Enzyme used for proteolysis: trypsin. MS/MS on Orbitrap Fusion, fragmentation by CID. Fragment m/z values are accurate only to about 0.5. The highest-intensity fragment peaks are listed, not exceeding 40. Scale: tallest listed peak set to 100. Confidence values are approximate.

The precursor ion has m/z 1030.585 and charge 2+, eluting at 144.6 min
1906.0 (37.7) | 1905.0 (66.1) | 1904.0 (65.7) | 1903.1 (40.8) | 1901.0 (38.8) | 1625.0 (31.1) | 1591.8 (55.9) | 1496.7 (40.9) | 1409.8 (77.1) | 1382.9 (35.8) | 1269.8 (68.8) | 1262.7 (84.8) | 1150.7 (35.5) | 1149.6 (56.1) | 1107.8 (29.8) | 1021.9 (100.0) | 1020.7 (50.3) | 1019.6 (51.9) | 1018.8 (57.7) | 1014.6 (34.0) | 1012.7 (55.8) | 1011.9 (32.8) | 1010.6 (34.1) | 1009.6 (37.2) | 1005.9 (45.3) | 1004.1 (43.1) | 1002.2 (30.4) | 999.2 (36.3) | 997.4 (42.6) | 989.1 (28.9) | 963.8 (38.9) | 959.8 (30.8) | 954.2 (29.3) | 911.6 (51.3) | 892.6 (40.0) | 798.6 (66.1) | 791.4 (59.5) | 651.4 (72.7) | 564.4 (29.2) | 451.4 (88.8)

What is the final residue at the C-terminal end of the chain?
Lysine [K].

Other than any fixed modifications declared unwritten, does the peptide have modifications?
Yes. What should be reported: a TMTpro tag on the N-terminus and a TMTpro tag on K12.

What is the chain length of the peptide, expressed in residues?
12 residues.

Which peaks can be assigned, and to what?
451.4	y1
564.4	y2
651.4	y3
791.4	b4
798.6	y4
892.6	b5
911.6	y5
1021.9	prec-H2O++
1149.6	b7
1150.7	b7 M+1
1262.7	b8
1269.8	y8
1382.9	y9
1409.8	b9
1496.7	b10
1591.8	b11-H2O
1625.0	y11

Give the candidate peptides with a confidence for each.
[+304.2071]-MNQLTQELFSLK[+304.2071]
Assignment confidence: almost certain